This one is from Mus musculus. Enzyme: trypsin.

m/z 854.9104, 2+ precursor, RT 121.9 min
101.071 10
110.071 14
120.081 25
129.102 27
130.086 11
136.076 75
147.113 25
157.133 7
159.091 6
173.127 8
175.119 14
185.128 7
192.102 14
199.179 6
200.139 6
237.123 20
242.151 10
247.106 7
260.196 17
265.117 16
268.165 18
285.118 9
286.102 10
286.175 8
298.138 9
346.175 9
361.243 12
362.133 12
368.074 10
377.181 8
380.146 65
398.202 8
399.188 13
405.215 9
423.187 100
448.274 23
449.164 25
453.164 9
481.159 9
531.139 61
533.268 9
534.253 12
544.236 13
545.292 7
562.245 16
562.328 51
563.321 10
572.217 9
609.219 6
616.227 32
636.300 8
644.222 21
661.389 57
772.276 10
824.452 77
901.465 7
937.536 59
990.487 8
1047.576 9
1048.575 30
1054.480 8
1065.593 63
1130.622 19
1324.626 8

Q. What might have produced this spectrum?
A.
#1 YTDC(+47.98)LQLYVNSTLK: strong

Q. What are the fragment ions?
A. 101.07 [imm. Q], 129.10 [y1-H2O], 130.09 [y1-NH3], 136.08 [imm. Y], 147.11 [y1], 237.12 [a2], 242.15 [internal LQ], 247.11 [b2-H2O], 260.20 [y2], 265.12 [b2], 361.24 [y3], 362.13 [b3-H2O], 368.07 [internal TDC(+47.98)], 377.18 [internal YVN], 380.15 [b3], 405.22 [internal QLY], 448.27 [y4], 481.16 [internal TDC(+47.98)L], 531.14 [b4], 545.29 [y5-NH3], 616.23 [a5], 644.22 [b5], 661.39 [y6], 772.28 [b6], 824.45 [y7], 937.54 [y8], 1047.58 [y9-H2O], 1048.58 [y9-NH3], 1065.59 [y9]